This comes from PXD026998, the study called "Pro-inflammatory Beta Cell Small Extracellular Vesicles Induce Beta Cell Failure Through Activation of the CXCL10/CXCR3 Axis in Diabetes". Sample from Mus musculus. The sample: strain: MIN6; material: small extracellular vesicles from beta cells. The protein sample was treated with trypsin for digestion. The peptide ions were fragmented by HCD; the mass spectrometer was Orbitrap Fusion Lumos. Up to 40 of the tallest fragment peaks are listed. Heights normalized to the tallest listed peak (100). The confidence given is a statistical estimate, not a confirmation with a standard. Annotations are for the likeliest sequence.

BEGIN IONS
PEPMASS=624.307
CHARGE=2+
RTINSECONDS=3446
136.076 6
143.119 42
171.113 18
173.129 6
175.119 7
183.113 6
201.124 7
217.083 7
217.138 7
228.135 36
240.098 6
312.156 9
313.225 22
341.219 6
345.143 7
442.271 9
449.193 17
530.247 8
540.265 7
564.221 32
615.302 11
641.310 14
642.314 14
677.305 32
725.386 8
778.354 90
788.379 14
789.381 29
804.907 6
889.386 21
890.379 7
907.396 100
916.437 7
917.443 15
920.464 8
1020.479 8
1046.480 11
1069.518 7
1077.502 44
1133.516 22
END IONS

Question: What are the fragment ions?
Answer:
y(1): 175.119
y(3): 449.193
y(4): 564.221
y(5): 677.305
y(6): 778.354
y(7): 907.396
y(8): 1020.479
y(9): 1077.502
b(2): 171.113
b(3): 228.135
b(4): 341.219
y(7)-H2O: 889.386
y(9)-H2O^2+: 530.247
a(2): 143.119
a(4): 313.225
prec-H2O^2+: 615.302

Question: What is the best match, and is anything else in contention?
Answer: GLGLETLDNC[+57.0215]R (0.99)

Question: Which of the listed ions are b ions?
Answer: b2, b3 and b4.

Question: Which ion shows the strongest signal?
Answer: m/z: 907.396 | Ion: y(7) | Description: the last 7 residues (ETLDNCR), charge 1+

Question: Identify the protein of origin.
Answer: N-acetylglucosamine-1-phosphotransferase subunit gamma (Gnptg, Q6S5C2), residues 236 to 246; it is shared, with other genes numbering 1.

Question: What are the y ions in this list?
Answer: y1, y3, y4, y5, y6, y7, y8 and y9.